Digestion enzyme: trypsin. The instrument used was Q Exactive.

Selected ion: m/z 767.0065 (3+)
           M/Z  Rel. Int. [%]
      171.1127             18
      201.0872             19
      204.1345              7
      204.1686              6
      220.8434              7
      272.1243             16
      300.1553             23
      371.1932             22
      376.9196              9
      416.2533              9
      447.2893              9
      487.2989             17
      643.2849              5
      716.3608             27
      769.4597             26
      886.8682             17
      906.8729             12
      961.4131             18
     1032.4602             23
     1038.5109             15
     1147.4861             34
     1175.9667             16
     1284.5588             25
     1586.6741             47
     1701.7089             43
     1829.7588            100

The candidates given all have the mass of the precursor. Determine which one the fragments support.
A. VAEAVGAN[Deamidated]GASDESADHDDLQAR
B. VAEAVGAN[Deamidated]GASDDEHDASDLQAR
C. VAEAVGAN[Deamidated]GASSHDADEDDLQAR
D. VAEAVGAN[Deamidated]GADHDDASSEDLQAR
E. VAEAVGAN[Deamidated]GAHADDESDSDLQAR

Candidate C, VAEAVGAN[Deamidated]GASSHDADEDDLQAR.

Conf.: 90%
Fragment ions: 171.11 (b2), 201.09 (AE internal), 272.12 (AEA internal), 300.16 (b3), 371.19 (b4), 487.30 (y4), 886.87 (y17^2), 906.87 (b19^2), 961.41 (y8), 1032.46 (y9), 1147.49 (y10), 1284.56 (y11), 1586.67 (y15), 1701.71 (y16), 1829.76 (y18)